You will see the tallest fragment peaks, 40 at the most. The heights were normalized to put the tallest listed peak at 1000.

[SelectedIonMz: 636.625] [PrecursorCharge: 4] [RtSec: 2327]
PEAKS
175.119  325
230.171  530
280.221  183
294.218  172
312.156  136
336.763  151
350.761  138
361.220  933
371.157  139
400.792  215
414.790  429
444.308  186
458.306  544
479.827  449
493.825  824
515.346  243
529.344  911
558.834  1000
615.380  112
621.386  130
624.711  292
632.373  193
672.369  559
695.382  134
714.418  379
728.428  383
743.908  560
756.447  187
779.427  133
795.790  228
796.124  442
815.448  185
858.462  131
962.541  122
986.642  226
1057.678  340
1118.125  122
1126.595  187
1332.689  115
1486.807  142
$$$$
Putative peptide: [TMT6plex]-K[TMT6plex]LQSAAPSADSK[TMT6plex]PVDVSR 0.99
Modifications: a TMT 6/10/11-plex tag on the N-terminus, a TMT 6/10/11-plex tag on K1 and a TMT 6/10/11-plex tag on K12; Formula: C102[13C]12H194N27[15N]3O34; Calculated mass: 2542.4687 Da; Explained intensity: 77%; Bond coverage: 12 of 17; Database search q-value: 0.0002; Precursor neutral mass: 2542.471 Da; Residues whose order the peaks leave open: A9-D10, S11-K12, P13-D15, V16-S17
Interpreted peaks: 175.12 y1, 230.17 tag ion, 294.22 b1++, 312.16 internal PVD, 350.76 b2++, 361.22 y3, 371.16 internal PSAD, 414.79 b3++, 458.31 b4++, 493.83 b5++, 529.34 b6++, 558.83 y8++, 621.39 b8++, 624.71 b12+++, 632.37 precursor-NH3++++, 672.37 y6, 695.38 y11++, 714.42 b10++, 728.43 b15+++, 743.91 y12++, 779.43 y13++, 815.45 internal PSADSK[TMT6plex], 858.46 y15++, 986.64 b5, 1057.68 b6, 1486.81 y12

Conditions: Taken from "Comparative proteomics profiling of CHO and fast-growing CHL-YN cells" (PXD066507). The sample originates from Cricetulus griseus. Recorded for this sample: tmt channels: CHO-K1-IgG cells, CHL-YN-IgG cells, lung tissue (triplicates); fraction: 12. Peptides were generated by digestion with trypsin. Measured on Orbitrap Fusion Lumos (HCD).